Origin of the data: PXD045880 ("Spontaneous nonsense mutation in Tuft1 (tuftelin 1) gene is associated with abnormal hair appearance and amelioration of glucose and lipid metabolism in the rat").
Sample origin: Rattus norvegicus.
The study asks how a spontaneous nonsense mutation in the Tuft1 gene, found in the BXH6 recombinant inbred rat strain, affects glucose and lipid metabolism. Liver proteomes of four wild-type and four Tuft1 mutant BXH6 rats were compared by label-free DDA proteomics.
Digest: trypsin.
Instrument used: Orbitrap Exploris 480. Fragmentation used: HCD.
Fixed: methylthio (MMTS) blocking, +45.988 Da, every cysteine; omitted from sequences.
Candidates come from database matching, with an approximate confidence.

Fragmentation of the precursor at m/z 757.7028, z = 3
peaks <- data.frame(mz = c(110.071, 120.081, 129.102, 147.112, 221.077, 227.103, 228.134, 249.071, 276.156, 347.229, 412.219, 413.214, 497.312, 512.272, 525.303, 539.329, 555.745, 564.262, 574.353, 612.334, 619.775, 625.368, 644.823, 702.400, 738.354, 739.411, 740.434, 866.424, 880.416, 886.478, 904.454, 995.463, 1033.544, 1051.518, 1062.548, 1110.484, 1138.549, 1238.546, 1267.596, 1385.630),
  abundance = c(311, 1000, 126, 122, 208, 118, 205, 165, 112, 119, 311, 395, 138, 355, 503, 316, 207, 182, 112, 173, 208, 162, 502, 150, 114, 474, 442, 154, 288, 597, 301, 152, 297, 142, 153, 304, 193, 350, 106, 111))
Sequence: LNFHPEQEDQFFNLVHEK
Confidence: 99%
Modified residues: none
Formula: C104H147N27O31
Precursor mass error: +4.8 ppm
Share of listed intensity explained: 56%
Source protein: FAST kinase domain-containing protein 4 (Tbrg4, Q5M9G9)
Location: 377-394
Organism: Rattus norvegicus
Precursor neutral mass: 2270.087 Da
Order not fixed by the main ion series: L1-N2, F3-E6
Explained peaks: Imm-H at 110.071, Imm-F at 120.081, y(1)-18 at 129.102, y(1) at 147.112, int. PE at 227.103, b(2) at 228.134, y(2) at 276.156, y(3) at 413.214, b(9)^2 at 555.745, b(10)^2 at 619.775, y(5) at 625.368, b(6) at 738.354, y(6) at 739.411, b(7) at 866.424, b(14)^2 at 880.416, y(7) at 886.478, b(8) at 995.463, y(8) at 1033.544, b(9) at 1110.484, b(10) at 1238.546, b(11) at 1385.630